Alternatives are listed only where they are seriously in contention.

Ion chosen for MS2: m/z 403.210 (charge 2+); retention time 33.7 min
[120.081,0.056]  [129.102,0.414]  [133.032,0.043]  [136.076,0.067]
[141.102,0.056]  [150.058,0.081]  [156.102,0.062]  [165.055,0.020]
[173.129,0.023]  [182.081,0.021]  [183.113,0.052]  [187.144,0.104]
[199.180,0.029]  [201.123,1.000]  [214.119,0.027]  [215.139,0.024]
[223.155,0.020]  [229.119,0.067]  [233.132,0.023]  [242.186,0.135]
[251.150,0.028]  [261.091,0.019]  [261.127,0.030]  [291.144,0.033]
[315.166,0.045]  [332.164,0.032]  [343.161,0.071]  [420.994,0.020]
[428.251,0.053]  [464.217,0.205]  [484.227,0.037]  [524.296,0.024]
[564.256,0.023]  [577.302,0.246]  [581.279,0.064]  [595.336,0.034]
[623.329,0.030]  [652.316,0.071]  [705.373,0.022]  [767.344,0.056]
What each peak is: 150.058: y1 +M, 464.217: y4 +KGE, 577.302: y5 +I, 229.119: b2 +DI, 261.091: y2-H2O, 201.123: a2, 242.186: internal-IK, 315.166: internal-KGE, 428.251: internal-IKGE
Leading candidate: DIIKGEM
Confidence: 80%
Close rivals: DLLTNVM (10%)
Neutral mass: 804.405 Da

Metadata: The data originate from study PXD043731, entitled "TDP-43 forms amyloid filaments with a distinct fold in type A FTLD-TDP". Taxon: Homo sapiens. Proteolysis: chymotrypsin. Note that the data were acquired on Orbitrap Eclipse with HCD fragmentation.